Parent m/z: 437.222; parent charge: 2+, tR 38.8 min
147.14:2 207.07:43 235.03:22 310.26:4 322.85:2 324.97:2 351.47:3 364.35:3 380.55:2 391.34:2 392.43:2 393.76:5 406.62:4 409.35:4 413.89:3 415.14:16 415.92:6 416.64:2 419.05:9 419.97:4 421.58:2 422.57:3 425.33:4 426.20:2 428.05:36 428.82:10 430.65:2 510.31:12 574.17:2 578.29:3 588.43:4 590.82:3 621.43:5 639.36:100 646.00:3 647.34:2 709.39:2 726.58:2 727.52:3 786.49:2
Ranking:
- SFETVYK [almost certain]
Modifications: none; Elemental formula: C41H60N8O13; Explained intensity: 72%; Bonds covered: 6 of 6; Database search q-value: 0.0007; Source protein: Uncharacterized protein YvyF (yvyF, P39807); Position in protein: 33-39; Protein's organism: Bacillus subtilis
Interpreted peaks: y1 at 147.14 | y2 at 310.26 | y3 at 409.35 | y4 at 510.31 | y5 at 639.36 | y6++ at 393.76 | b2 at 235.03 | b3 at 364.35 | b6 at 727.52 | y3-H2O at 391.34 | y3-NH3 at 392.43 | y5-H2O at 621.43 | b6-H2O at 709.39 | a2 at 207.07 | prec-H2O++ at 428.05

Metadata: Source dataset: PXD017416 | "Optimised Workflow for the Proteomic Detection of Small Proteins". Origin (species): Bacillus subtilis subsp. subtilis str. 168. Recorded for this sample: strain: 168 trp+; material: cells; extract: Lys-C digest; method: LTQ Orbitrap Elite, CID. These are CID spectra. Fragment tolerance: 0.5 m/z.